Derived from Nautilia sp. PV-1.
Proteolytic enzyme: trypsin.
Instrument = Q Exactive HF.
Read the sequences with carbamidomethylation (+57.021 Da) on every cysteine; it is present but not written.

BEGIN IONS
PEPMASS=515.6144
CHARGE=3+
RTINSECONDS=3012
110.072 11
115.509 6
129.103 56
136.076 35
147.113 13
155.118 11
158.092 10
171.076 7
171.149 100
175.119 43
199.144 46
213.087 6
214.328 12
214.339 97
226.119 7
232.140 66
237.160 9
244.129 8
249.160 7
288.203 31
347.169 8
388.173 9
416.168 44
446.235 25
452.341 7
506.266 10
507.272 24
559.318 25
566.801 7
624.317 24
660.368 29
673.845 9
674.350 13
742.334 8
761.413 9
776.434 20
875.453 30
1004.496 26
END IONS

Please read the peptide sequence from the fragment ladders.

Neutral mass 1543.821 Da (precursor m/z 515.6144, 3+).

y series, read from the C-terminus, beginning at water plus a proton (19.018):
y1 175.119: +156.101 = R
y2 232.140: +57.021 = G
y3 347.169: +115.029 = D
y4 446.235: +99.066 = V
y5 559.318: +113.083 = L/I
y6 660.368: +101.050 = T
y7 761.413: +101.045 = T
y8 875.453: +114.040 = N
y9 1004.496: +129.043 = E
Last y ion to MH+: 540.33 = a gap that this step does not resolve

Sequence with mass gaps: {540.33}ENTTLVDGR. Read L as L or I.

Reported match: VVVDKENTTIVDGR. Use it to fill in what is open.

Gap 540.33 -> VVVDK (540.327)
Total: 1543.821 Da calculated, 1543.821 Da from the precursor.

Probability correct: 0.99
What each peak is: {"158.092": "y1-NH3+", "171.149": "a2+", "175.119": "y1+", "199.144": "b2+", "232.140": "y2+", "244.129": "internal DK", "347.169": "y3+", "446.235": "y4+", "559.318": "y5+", "566.801": "y10++", "624.317": "y11++", "660.368": "y6+", "673.845": "y12++", "674.350": "y12++ iso1", "761.413": "y7+", "875.453": "y8+", "1004.496": "y9+"}